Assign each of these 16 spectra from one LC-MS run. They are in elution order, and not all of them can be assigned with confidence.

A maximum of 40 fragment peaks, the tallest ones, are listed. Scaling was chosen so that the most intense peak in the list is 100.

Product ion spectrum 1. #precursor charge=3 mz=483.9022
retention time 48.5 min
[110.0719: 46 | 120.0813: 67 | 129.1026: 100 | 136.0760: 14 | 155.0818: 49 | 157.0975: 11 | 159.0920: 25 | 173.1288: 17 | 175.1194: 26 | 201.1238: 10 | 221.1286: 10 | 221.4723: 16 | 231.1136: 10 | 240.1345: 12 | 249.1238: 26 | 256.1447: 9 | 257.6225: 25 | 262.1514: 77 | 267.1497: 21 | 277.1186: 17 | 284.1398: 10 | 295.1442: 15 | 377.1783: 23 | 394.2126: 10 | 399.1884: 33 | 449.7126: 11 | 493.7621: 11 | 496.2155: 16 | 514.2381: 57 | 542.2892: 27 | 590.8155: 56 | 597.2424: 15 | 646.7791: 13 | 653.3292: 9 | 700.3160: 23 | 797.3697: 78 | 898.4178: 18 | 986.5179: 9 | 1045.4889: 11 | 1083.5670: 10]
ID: KEFFTPWHDSR
Conf.: 99%
Other candidates: n/a
Calculated mass: 1448.6837 Da
Bonds covered: 8 of 10
Marked peaks:
110.0719: immonium H
120.0813: immonium F
159.0920: immonium W
175.1194: y1
221.1286: internal-FT-CO
231.1136: internal-FT-H2O
240.1345: b2-H2O
249.1238: internal-FT
256.1447: internal-PW-CO
257.6225: y4 2+
262.1514: y2
267.1497: internal-FF-CO
277.1186: internal-EF
284.1398: internal-PW
295.1442: internal-FF
377.1783: y3
399.1884: y6 2+
449.7126: y7 2+
514.2381: y4
653.3292: b5
700.3160: y5
797.3697: y6
898.4178: y7
1045.4889: y8

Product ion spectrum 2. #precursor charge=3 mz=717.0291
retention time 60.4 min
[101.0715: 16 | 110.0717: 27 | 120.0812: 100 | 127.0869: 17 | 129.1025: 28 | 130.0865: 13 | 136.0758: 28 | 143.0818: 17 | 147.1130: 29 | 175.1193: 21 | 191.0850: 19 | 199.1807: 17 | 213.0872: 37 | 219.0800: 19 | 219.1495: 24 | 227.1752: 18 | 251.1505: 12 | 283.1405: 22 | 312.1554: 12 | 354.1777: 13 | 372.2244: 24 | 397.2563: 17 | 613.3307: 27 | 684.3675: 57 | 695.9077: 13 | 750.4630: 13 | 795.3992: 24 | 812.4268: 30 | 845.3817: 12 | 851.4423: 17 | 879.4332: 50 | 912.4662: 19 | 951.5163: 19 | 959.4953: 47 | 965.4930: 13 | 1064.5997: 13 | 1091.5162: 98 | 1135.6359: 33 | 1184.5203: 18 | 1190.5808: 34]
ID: VFERPSYPDVFQASEHIK
Conf.: 90%
Other candidates: n/a
Calculated mass: 2148.0640 Da
Bonds covered: 8 of 17
Marked peaks:
101.0715: immonium Q
110.0717: immonium H
120.0812: immonium F
129.1025: y1-H2O
130.0865: y1-NH3
136.0758: immonium Y
147.1130: y1
213.0872: internal-PD
219.1495: a2
251.1505: internal-HI
312.1554: internal-PDV
397.2563: y3
613.3307: y5
684.3675: y6
795.3992: y7-NH3
812.4268: y7
851.4423: a7
879.4332: b7
959.4953: y8
1091.5162: b9
1190.5808: b10

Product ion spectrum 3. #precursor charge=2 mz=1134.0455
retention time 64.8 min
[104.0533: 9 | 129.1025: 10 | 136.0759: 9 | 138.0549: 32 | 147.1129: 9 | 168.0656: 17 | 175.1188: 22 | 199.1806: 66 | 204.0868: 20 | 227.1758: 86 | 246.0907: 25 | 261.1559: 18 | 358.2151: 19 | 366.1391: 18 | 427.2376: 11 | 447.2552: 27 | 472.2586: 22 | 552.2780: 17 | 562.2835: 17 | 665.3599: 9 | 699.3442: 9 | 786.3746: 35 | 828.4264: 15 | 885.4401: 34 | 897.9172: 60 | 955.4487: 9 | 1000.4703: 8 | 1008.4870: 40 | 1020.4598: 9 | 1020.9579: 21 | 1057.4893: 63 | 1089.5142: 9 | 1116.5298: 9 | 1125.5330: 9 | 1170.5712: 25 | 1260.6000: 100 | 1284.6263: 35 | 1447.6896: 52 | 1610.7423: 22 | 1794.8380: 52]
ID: LIMNPSYYNLGDVSHDSVNK selected as M+1
Conf.: 90%
Other candidates: n/a
Calculated mass: 2265.0736 Da
Bonds covered: 16 of 19
Marked peaks:
104.0533: immonium M
129.1025: y1-H2O
136.0759: immonium Y
147.1129: y1
199.1806: a2
227.1758: b2
246.0907: internal-MN
261.1559: y2
358.2151: b3
447.2552: y4
472.2586: b4
552.2780: b5-NH3
562.2835: y5
699.3442: y6
786.3746: y7
885.4401: y8
897.9172: y16 2+
1000.4703: y9
1020.4598: y18 2+
1020.9579: y18 2+ M+1
1057.4893: y10
1170.5712: y11
1284.6263: y12
1447.6896: y13
1610.7423: y14
1794.8380: y16

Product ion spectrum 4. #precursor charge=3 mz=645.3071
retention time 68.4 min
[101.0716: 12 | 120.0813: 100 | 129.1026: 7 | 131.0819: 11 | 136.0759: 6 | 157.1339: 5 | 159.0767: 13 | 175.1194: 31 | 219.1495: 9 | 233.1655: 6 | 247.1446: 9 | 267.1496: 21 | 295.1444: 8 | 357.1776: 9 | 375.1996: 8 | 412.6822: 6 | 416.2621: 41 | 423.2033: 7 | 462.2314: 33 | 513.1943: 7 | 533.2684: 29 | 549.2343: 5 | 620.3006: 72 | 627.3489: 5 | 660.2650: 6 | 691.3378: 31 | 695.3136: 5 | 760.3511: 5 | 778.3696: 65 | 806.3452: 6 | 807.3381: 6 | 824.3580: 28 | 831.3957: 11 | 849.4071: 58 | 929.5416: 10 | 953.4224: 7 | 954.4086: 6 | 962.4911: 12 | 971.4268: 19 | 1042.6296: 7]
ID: FFQGSQEFLASASASAER selected as M+1
Conf.: 90%
Other candidates: n/a
Calculated mass: 1931.9014 Da
Bonds covered: 13 of 17
Marked peaks:
101.0716: immonium Q
120.0813: immonium F
131.0819: internal-AS-CO
159.0767: internal-AS
175.1194: y1
267.1496: a2
295.1444: b2
375.1996: y3
423.2033: b3
462.2314: y4
533.2684: y5
620.3006: y6
691.3378: y7
695.3136: b6
778.3696: y8
806.3452: b7-H2O
807.3381: b7-NH3
824.3580: b7
831.3957: y9-H2O
849.4071: y9
953.4224: b8-H2O
954.4086: b8-NH3
962.4911: y10
971.4268: b8

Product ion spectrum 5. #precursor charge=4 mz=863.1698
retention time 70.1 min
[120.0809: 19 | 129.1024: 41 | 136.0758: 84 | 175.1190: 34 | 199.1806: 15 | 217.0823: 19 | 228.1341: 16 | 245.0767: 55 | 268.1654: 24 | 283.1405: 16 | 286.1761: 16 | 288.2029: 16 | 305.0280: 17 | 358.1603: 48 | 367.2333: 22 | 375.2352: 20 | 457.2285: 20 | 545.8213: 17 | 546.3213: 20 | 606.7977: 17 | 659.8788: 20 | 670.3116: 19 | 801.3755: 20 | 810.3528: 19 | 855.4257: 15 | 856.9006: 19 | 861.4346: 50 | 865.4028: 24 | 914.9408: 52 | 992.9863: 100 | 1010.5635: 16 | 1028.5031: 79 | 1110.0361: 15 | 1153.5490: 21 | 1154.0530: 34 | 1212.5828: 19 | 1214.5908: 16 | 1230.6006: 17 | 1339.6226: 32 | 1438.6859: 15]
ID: DELVKFEPGQSYAGVVQYSHSQMQEHVSLR selected as M+1
Conf.: 90%
Other candidates: n/a
Calculated mass: 3447.6518 Da
Bonds covered: 16 of 29
Marked peaks:
120.0809: immonium F
136.0758: immonium Y
175.1190: y1
217.0823: a2
228.1341: internal-VQ
245.0767: b2
283.1405: internal-PGQ
288.2029: y2
358.1603: b3
375.2352: y3
457.2285: b4
606.7977: b11-H2O 2+
801.3755: y13 2+
856.9006: y14-NH3 2+
861.4346: b7
865.4028: y14 2+
914.9408: y15 2+
992.9863: y17 2+
1028.5031: y18 2+
1110.0361: y19 2+
1153.5490: y20 2+
1154.0530: y20 2+ M+1
1212.5828: b11-H2O
1214.5908: y10
1230.6006: b11
1438.6859: y12

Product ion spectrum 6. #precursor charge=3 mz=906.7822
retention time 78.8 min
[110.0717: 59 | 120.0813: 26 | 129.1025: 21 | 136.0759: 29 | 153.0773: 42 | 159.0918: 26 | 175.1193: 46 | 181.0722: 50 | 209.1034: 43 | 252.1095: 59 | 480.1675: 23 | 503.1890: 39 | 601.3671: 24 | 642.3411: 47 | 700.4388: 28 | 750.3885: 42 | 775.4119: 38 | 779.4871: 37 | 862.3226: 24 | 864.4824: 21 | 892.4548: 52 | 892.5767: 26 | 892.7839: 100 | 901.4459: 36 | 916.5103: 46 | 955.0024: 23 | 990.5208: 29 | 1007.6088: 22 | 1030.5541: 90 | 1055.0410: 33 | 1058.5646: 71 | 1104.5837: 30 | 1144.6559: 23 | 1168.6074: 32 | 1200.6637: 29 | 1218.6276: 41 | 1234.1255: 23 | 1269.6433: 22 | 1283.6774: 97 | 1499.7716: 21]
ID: [+43.0058]-HAMNLEAVNTYEGTHDIHALILGR
Conf.: 90%
Other candidates: n/a
Calculated mass: 2717.3344 Da
Bonds covered: 11 of 23
Marked peaks:
110.0717: immonium H
136.0759: immonium Y
153.0773: a1
175.1193: y1
181.0722: b1
252.1095: b2
480.1675: b4-NH3
779.4871: y7
892.5767: y8
955.0024: y17 2+
990.5208: y18 2+
1007.6088: y9
1055.0410: y19 2+
1144.6559: y10
1168.6074: y21 2+
1234.1255: y22 2+
1269.6433: y23 2+

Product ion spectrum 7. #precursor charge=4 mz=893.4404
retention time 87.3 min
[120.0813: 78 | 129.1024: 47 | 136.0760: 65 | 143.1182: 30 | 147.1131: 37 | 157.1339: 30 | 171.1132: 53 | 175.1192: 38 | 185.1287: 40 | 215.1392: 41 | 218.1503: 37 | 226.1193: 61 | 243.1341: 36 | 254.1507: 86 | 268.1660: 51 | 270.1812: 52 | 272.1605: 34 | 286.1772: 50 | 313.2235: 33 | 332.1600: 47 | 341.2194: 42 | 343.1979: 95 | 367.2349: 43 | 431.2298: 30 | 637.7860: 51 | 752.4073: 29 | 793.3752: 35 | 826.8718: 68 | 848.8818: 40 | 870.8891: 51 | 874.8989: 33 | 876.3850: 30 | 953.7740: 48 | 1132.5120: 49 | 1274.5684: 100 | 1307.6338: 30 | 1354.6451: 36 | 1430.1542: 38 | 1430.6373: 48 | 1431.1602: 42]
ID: GTIAVGLVPQYYSLDHQPGWLPDSVAYHADDGK selected as M+1
Conf.: 60%
Other candidates: n/a
Marked peaks:
129.1024: y1-H2O
136.0760: immonium Y
147.1131: y1
254.1507: b3-H2O
268.1660: internal-TIA-H2O
270.1812: internal-VGL
272.1605: b3
286.1772: internal-TIA
341.2194: internal-IAVG
343.1979: b4
367.2349: internal-GLVP
637.7860: y12 2+
876.3850: y8
953.7740: y25 3+
1274.5684: y12
1430.1542: y25 2+

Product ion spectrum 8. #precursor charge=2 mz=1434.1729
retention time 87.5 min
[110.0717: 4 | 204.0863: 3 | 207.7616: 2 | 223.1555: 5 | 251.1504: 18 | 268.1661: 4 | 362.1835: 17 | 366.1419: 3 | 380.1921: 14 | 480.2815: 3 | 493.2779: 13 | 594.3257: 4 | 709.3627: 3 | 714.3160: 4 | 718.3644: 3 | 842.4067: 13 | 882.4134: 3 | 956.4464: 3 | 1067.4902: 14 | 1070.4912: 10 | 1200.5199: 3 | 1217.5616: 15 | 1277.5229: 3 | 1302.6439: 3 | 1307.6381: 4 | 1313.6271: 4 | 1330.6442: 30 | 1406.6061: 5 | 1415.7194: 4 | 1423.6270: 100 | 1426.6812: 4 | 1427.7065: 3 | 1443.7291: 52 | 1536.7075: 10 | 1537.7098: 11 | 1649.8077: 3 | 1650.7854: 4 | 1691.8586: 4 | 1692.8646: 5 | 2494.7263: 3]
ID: HLEISFDNNFLIPSGDGQC[+57.0215]QNSFVK selected as M+1
Conf.: 90%
Other candidates: n/a
Calculated mass: 2865.3392 Da
Bonds covered: 13 of 24
Marked peaks:
110.0717: immonium H
223.1555: a2
251.1504: b2
362.1835: b3-H2O
380.1921: b3
480.2815: y4
493.2779: b4
594.3257: y5
709.3627: b6-H2O
842.4067: b7
882.4134: y7
956.4464: b8
1067.4902: y9
1070.4912: b9
1217.5616: b10
1302.6439: a11
1313.6271: b11-NH3
1330.6442: b11
1406.6061: y13-NH3
1423.6270: y13
1443.7291: b12
1536.7075: y14
1537.7098: y14 M+1
1649.8077: y15

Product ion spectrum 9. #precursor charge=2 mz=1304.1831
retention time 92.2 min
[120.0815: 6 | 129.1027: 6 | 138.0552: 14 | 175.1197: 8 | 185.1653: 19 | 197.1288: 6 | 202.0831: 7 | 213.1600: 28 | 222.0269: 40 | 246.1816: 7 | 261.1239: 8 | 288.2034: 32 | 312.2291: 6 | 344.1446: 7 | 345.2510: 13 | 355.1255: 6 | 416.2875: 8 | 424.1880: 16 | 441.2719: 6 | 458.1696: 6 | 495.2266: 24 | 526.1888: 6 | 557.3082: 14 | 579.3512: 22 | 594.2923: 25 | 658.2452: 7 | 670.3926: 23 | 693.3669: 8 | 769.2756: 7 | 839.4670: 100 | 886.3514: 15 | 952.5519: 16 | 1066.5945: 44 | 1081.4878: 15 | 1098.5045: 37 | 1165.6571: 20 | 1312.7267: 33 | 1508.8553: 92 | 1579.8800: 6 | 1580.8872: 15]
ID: VIVEDQNDNAPVFVNLPYYAVVK selected as M+1
Conf.: 90%
Other candidates: n/a
Calculated mass: 2605.3428 Da
Bonds covered: 14 of 22
Marked peaks:
120.0815: immonium F
129.1027: y1-H2O
185.1653: a2
197.1288: internal-PV
213.1600: b2
246.1816: y2
261.1239: internal-PY
312.2291: b3
344.1446: internal-VED
345.2510: y3
416.2875: y4
424.1880: internal-PYY
441.2719: b4
495.2266: internal-PYYA
557.3082: internal-PVFVN
579.3512: y5
594.2923: internal-PYYAV
670.3926: internal-PVFVNL
839.4670: y7
952.5519: y8
1066.5945: y9
1081.4878: b10-NH3
1098.5045: b10
1165.6571: y10
1312.7267: y11
1508.8553: y13
1579.8800: y14
1580.8872: y14 M+1

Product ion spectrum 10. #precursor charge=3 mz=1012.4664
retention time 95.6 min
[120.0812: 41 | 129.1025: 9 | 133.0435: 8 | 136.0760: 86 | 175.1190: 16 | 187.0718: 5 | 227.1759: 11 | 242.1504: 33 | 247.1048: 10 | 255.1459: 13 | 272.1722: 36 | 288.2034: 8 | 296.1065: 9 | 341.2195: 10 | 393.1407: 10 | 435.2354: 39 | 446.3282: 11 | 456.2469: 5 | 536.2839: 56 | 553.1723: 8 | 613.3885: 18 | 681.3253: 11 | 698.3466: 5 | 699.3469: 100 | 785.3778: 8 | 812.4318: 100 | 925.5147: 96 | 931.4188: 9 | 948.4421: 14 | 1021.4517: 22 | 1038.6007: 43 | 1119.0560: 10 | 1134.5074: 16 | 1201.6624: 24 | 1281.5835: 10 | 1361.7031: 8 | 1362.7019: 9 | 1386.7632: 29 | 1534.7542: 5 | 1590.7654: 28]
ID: IQVDQNSYGEFYGGDC[+57.0215]YIILYTYPR selected as M+1
Conf.: 90%
Other candidates: n/a
Calculated mass: 3033.3855 Da
Bonds covered: 19 of 24
Marked peaks:
120.0812: immonium F
133.0435: immonium C(cam)
136.0760: immonium Y
175.1190: y1
187.0718: internal-GE
227.1759: internal-II
242.1504: b2
255.1459: y2-NH3
272.1722: y2
341.2195: b3
393.1407: internal-YGGD
435.2354: y3
456.2469: b4
536.2839: y4
681.3253: b6-NH3
698.3466: b6
699.3469: y5
785.3778: b7
812.4318: y6
925.5147: y7
931.4188: b8-NH3
948.4421: b8
1038.6007: y8
1134.5074: b10
1201.6624: y9
1281.5835: b11
1361.7031: y10
1362.7019: y10 M+1
1590.7654: y13

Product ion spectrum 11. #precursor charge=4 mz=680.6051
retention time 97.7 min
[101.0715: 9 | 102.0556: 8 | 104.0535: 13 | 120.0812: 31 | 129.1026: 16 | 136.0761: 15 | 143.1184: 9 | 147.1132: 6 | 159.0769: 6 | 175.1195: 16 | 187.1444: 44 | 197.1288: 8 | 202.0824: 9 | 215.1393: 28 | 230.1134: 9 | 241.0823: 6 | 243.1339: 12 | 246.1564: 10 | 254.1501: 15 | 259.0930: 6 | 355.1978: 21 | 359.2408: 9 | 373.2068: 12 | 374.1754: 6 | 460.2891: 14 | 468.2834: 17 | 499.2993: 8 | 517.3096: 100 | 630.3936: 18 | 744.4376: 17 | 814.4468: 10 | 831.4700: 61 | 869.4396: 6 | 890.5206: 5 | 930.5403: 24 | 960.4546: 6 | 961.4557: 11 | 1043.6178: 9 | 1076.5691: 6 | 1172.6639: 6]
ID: GTITIQDTGIGMTQEELVSNLGTIAR selected as M+1
Conf.: 90%
Other candidates: n/a
Calculated mass: 2717.3906 Da
Bonds covered: 13 of 25
Marked peaks:
101.0715: immonium Q
102.0556: immonium E
104.0535: immonium M
159.0769: b2
175.1195: y1
187.1444: internal-TI-CO
197.1288: internal-TI-H2O
202.0824: internal-SN
215.1393: internal-TI
230.1134: internal-TQ
241.0823: internal-EE-H2O
243.1339: internal-EL
246.1564: y2
254.1501: b3-H2O
259.0930: internal-EE
355.1978: b4-H2O
359.2408: y3
373.2068: b4
460.2891: y4
468.2834: b5-H2O
499.2993: y5-H2O
517.3096: y5
630.3936: y6
744.4376: y7
814.4468: y8-NH3
831.4700: y8
869.4396: b9-H2O
930.5403: y9
1043.6178: y10
1172.6639: y11

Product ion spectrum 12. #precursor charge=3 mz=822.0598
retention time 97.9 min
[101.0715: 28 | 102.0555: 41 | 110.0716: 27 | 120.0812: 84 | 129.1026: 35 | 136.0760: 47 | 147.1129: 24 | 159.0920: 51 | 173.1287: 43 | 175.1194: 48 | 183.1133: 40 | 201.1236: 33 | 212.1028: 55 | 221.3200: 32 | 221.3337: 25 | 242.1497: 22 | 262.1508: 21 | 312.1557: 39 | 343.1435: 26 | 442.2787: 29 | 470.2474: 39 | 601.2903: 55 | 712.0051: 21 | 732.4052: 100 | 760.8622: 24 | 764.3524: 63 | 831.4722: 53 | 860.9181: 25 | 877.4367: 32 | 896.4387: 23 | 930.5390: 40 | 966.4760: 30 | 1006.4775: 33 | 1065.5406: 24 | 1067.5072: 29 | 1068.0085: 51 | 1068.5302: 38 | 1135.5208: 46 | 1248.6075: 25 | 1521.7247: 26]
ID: LSEPNMASISGQLEELYMAHSR selected as M+1
Conf.: 90%
Other candidates: n/a
Calculated mass: 2462.1570 Da
Bonds covered: 14 of 21
Marked peaks:
101.0715: immonium Q
102.0555: immonium E
110.0716: immonium H
136.0760: immonium Y
173.1287: a2
175.1194: y1
183.1133: b2-H2O
201.1236: b2
212.1028: internal-PN
242.1497: internal-QL
262.1508: y2
312.1557: b3-H2O
343.1435: internal-PNM
470.2474: y4
601.2903: y5
712.0051: y19 3+
760.8622: y13 2+
764.3524: y6
860.9181: y15 2+
877.4367: y7
896.4387: y16 2+
1006.4775: y8
1067.5072: y19 2+
1068.0085: y19 2+ M+1
1135.5208: y9
1248.6075: y10

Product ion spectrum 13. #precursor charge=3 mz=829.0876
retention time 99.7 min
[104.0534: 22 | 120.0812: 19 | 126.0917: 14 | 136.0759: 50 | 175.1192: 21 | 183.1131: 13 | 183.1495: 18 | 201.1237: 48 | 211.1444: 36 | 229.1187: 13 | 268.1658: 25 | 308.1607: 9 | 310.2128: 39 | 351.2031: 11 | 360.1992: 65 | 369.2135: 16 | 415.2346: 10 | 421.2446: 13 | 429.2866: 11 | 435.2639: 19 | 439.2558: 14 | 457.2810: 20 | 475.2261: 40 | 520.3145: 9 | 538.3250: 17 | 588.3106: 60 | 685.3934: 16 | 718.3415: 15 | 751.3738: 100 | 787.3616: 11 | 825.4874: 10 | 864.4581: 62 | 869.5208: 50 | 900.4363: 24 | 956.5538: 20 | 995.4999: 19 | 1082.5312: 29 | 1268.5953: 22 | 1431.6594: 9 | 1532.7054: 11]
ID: EVPLVFPK[+43.0058]TYGESMLYLDGQR
Conf.: 99%
Other candidates: n/a
Calculated mass: 2484.2359 Da
Bonds covered: 15 of 20
Marked peaks:
104.0534: immonium M
120.0812: immonium F
136.0759: immonium Y
175.1192: y1
183.1495: internal-PL-CO
201.1237: a2
211.1444: internal-PL
229.1187: b2
308.1607: b3-H2O
310.2128: internal-VPL
360.1992: y3
421.2446: b4-H2O
439.2558: b4
457.2810: internal-PLVF
475.2261: y4
520.3145: b5-H2O
538.3250: b5
588.3106: y5
685.3934: b6
751.3738: y6
864.4581: y7
995.4999: y8
1082.5312: y9
1268.5953: y11
1431.6594: y12
1532.7054: y13

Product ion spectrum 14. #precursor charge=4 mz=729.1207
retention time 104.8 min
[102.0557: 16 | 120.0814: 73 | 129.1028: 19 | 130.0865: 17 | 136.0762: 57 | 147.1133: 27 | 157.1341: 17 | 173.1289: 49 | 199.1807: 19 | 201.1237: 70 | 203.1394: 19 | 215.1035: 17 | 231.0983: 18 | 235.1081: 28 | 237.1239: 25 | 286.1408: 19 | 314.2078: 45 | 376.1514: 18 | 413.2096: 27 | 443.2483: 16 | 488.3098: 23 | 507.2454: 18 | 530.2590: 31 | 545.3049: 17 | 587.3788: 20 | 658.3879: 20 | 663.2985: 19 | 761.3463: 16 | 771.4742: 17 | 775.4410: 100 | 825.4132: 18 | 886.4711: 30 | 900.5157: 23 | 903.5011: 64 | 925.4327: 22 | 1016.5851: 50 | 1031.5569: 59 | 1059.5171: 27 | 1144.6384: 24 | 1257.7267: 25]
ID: YTELSSPFVTESQQDALLQGMVELVK selected as M+1
Conf.: 90%
Other candidates: n/a
Calculated mass: 2911.4525 Da
Bonds covered: 8 of 25
Marked peaks:
102.0557: immonium E
120.0814: immonium F
129.1028: y1-H2O
130.0865: y1-NH3
136.0762: immonium Y
147.1133: y1
173.1289: internal-LS-CO
201.1237: internal-LS
231.0983: internal-TE
237.1239: a2
376.1514: b3-H2O
443.2483: y8-H2O 2+
488.3098: y4
507.2454: b4
587.3788: y5
663.2985: b6-H2O
775.4410: y7
886.4711: y8-NH3
903.5011: y8
925.4327: b8
1016.5851: y9

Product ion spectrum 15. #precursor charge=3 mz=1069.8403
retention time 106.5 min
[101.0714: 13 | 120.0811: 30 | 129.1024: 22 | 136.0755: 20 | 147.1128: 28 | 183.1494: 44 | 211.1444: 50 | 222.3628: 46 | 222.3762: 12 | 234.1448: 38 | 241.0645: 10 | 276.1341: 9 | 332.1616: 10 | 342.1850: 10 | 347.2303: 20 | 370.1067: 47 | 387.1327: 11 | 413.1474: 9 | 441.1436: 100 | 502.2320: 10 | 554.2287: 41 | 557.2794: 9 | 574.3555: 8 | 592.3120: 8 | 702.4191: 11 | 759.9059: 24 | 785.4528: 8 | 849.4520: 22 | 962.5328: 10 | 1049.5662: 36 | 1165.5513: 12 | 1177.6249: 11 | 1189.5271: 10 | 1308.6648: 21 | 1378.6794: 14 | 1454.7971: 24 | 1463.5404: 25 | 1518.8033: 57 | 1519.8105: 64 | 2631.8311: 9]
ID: AMEGLGMDEGDGEGNILPIMQSIM[+15.9949]QNLLSK
Conf.: 90%
Other candidates: n/a
Calculated mass: 3206.4968 Da
Bonds covered: 13 of 29
Marked peaks:
101.0714: immonium Q
129.1024: y1-H2O
147.1128: y1
234.1448: y2
342.1850: internal-PIM
347.2303: y3
502.2320: b5
557.2794: internal-PIMQS
574.3555: y5
702.4191: y6
759.9059: y13 2+
785.4528: y7-CH4SO
849.4520: y7
962.5328: y8
1049.5662: y9
1177.6249: y10
1308.6648: y11
1454.7971: y13-CH4SO
1463.5404: b15
1518.8033: y13
1519.8105: y13 M+1

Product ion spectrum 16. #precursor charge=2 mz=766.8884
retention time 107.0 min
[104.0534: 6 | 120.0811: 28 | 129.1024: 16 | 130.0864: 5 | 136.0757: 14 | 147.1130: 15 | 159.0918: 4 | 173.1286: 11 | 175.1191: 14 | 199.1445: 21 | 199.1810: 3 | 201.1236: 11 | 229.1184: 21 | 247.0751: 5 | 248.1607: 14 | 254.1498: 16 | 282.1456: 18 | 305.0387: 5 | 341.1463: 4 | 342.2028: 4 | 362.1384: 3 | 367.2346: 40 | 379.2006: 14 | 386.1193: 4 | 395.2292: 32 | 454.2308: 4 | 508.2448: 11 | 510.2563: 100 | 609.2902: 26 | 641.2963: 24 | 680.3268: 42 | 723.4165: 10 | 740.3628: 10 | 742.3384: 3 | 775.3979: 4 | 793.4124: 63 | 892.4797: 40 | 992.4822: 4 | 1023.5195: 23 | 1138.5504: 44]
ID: [-17.0265]-QGIIDMVLATEMTK
Conf.: 99%
Other candidates: n/a
Calculated mass: 1531.7626 Da
Bonds covered: 11 of 13
Marked peaks:
104.0534: immonium M
129.1024: y1-H2O
130.0864: y1-NH3
147.1130: y1
201.1236: internal-ID-CO
229.1184: internal-ID
247.0751: internal-DM
248.1607: y2
254.1498: a3
282.1456: b3
342.2028: internal-IID
362.1384: internal-TEM
367.2346: a4
379.2006: y3
395.2292: b4
508.2448: y4
510.2563: b5
609.2902: y5
641.2963: b6
680.3268: y6
740.3628: b7
775.3979: y7-H2O
793.4124: y7
892.4797: y8
1023.5195: y9
1138.5504: y10

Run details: Organism of origin: Homo sapiens. Conditions of this sample: material: kidney tissue; method: LC-MS/MS, Q Exactive HF. Digestion: trypsin. Fragmented using HCD.